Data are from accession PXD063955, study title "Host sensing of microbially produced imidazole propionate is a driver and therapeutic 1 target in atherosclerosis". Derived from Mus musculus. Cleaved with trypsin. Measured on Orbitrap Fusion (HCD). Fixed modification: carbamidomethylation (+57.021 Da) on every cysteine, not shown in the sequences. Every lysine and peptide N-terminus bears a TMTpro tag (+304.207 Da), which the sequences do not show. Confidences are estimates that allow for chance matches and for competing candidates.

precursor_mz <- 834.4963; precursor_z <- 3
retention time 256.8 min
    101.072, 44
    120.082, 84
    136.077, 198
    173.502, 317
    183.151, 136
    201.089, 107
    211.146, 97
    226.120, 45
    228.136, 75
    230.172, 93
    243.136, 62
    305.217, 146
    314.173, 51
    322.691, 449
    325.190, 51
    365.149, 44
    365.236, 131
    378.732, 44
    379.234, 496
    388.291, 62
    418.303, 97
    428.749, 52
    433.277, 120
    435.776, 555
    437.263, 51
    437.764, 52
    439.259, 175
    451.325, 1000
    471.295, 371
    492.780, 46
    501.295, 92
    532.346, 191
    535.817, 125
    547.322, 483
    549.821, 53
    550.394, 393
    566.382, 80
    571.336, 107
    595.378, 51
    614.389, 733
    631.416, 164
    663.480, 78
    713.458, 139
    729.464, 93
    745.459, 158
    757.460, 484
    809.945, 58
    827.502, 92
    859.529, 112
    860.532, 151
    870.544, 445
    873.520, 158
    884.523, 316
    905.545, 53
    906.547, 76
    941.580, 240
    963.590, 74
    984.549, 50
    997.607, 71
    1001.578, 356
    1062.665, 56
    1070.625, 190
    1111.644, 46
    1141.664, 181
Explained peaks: 451.325 [y1 +K], 550.394 [y2 +V], 663.480 [y3 +L], 963.590 [y6 +EGN], 1062.665 [y7 +V], 418.303 [b1 +L], 532.346 [b2 +N], 631.416 [b3 +V], 745.459 [b4 +N], 873.520 [b5 +Q], 1001.578 [b6 +Q], 614.389 [b3-NH3], 984.549 [b6-NH3], 439.259 [int(PLLD)], 101.072 [imm Q], 305.217 [intact tag]
Top candidate: LNVNQQPLLDVEGNLVK (confidence 90%)
Molecular formula: C99[13C]14H191N25[15N]4O33; Theoretical neutral mass: 2500.4510 Da; Precursor error: +6.4 ppm; Explained intensity: 34%; Bond coverage: 11 of 16; Source protein: Mismatch repair endonuclease PMS2 (Pms2, P54279); Species: Mus musculus
Likely also present: QNPLLAEAYSNLGNVYK, 3+, precursor 834.80. Ions: 547.322 [b2], 713.458 [y3], 757.460 [b4], 827.502 [y4], 870.544 [b5], 884.523 [y5], 941.580 [b6], 997.607 [y6], 1070.625 [b7], 1141.664 [b8]